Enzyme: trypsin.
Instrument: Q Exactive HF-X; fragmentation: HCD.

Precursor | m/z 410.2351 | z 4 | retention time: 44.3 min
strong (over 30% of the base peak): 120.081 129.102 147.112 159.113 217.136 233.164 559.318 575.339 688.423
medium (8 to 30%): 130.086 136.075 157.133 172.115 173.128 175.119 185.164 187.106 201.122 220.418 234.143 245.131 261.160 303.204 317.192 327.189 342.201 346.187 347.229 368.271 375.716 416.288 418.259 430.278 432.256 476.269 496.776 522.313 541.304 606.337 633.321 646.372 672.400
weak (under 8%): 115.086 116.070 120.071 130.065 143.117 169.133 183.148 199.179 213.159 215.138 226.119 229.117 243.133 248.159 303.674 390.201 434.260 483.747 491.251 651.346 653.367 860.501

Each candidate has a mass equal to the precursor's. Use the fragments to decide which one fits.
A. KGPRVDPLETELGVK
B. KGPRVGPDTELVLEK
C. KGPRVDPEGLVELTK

A fits best. b and y ions matched: 9 for A, 1 for B and 5 for C.

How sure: 99%
Interpreted peaks: y1-H2O at 129.102, y1-NH3 at 130.086, y1 at 147.112, b5-NH3++ at 261.160, y3 at 303.204, b6++ at 327.189, b7++ at 375.716, y4 at 416.288, b8++ at 432.256, b9++ at 496.776, y6 at 646.372, b6 at 653.367